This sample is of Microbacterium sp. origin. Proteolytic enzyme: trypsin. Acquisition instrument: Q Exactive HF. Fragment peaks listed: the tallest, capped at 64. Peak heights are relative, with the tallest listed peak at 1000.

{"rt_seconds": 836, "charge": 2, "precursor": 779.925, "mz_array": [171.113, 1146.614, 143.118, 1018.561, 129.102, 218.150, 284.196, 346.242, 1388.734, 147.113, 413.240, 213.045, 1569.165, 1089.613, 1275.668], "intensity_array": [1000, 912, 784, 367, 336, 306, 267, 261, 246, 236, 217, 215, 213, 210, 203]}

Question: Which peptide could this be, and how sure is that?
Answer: AVLEGANKETAEKAK [almost certain]

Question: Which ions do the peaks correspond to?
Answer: {"y1-H2O": 129.102, "a2": 143.118, "y1": 147.113, "b2": 171.113, "y2": 218.150, "b3": 284.196, "y3": 346.242, "b4": 413.240, "y9": 1018.561, "y11": 1146.614, "y12": 1275.668, "y13": 1388.734}

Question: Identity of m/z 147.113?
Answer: At m/z 147.113 the ion is y1, which denotes the last residue (K), charge 1+.

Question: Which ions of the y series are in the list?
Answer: y1, y2, y3, y9, y11, y12 and y13.

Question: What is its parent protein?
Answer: Large ribosomal subunit protein bL12 (rplL, A0A2T7WX13, Microbacterium testaceum), residues 101 to 115 (other genes whose proteins hold it: 1).

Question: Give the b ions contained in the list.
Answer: b2, b3 and b4.